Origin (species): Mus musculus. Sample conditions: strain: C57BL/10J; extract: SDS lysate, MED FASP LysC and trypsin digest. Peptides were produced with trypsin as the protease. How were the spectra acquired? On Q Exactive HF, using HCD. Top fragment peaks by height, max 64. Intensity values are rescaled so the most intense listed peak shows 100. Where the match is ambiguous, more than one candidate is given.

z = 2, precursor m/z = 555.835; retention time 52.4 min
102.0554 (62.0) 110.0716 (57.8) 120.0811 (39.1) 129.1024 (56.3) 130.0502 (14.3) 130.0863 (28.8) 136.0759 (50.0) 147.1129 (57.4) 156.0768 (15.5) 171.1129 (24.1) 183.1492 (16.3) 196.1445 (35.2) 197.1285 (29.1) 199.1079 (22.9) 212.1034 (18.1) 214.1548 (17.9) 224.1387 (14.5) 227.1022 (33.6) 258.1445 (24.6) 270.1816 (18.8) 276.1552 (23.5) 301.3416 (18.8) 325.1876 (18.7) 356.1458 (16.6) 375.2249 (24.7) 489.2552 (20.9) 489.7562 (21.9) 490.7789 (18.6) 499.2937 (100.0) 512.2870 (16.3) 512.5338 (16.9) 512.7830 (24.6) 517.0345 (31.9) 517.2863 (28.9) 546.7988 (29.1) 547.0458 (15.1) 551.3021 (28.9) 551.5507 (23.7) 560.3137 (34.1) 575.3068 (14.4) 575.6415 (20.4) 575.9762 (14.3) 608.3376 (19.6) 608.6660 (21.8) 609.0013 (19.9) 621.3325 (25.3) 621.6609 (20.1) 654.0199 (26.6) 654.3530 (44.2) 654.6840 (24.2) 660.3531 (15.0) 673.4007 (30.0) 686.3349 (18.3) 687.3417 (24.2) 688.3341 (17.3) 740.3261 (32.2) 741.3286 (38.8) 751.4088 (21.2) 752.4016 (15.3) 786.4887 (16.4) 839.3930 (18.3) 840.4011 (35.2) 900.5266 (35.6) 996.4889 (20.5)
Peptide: LPNLLGRAEK, 0.99
PTMs: none; Calculated monoisotopic mass: 1109.6557 Da; Matched intensity: 30%; Bond coverage: 7 of 9; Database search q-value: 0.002; Protein match: Sorting and assembly machinery component 50 homolog (Samm50, Q8BGH2); Species: Mus musculus; Observed mass: 1109.655 Da
Annotated peaks:
102.0554: imm. E
129.1024: y1-H2O
130.0863: y1-NH3
147.1129: y1
183.1492: a2
258.1445: y2-H2O
276.1552: y2
325.1876: b3
490.7789: y9-NH3^2+
499.2937: y9^2+
560.3137: y5
673.4007: y6
786.4887: y7
900.5266: y8